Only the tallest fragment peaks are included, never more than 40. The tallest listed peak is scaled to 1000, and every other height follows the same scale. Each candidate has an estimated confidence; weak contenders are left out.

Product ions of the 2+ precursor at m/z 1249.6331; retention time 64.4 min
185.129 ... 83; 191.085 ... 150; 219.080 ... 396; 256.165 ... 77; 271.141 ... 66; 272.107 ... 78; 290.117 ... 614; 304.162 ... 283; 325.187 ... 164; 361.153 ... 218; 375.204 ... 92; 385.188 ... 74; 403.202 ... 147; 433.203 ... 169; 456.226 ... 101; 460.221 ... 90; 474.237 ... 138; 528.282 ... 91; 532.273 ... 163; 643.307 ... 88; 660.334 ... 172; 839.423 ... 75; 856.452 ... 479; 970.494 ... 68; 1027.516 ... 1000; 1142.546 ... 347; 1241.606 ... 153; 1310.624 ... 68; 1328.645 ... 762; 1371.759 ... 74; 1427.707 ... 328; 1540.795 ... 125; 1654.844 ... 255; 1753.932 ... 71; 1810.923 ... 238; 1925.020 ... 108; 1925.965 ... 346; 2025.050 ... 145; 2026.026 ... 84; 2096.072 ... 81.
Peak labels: [(185.129, "internal AI"), (191.085, "a2"), (219.080, "b2"), (256.165, "internal AIA"), (271.141, "internal GVN"), (272.107, "b3-H2O"), (290.117, "b3"), (304.162, "y2"), (325.187, "internal PVQ"), (375.204, "a4"), (385.188, "b4-H2O"), (403.202, "b4"), (433.203, "y3"), (456.226, "b5-H2O"), (474.237, "b5"), (532.273, "y4"), (643.307, "y5-NH3"), (660.334, "y5"), (839.423, "y7-NH3"), (856.452, "y7"), (970.494, "y8"), (1027.516, "y9"), (1142.546, "y10"), (1241.606, "y11"), (1310.624, "y12-H2O"), (1328.645, "y12"), (1427.707, "y13"), (1540.795, "y14"), (1654.844, "y15"), (1753.932, "y16"), (1810.923, "y17"), (1925.965, "y18"), (2025.050, "y19"), (2096.072, "y20")]
Possible identities: {"SMAIAVN[Deamidated]GVNLVSVDGNPVQVEER": "99%"}
PTMs: deamidation on N7 | Elemental formula: C105H176N30O38S | Calculated mass: 2497.2483 Da | Error: +1.4 ppm | Share of listed intensity explained: 92% | Bond coverage: 20 of 23 | Protein: Uncharacterized protein (LMXM_31_3010, E9B384) | Residues: 170-193 | Order taken from the database: S1-M2, P18-V19, E23-R24

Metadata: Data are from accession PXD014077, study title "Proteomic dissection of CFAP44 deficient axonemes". This sample is of Leishmania mexicana MHOM/GT/2001/U1103 origin. Recorded for this sample: strain: MHOM/GT/2001/U1103 Cas9 T7; material: flagellar skeletons (axonemes) of promastigotes; genotype: parental (Cas9 T7); extract: detergent- and salt-insoluble flagellar skeleton fraction. Proteolysis was carried out with trypsin. Peptides were fragmented with HCD and the spectra were recorded on Q Exactive.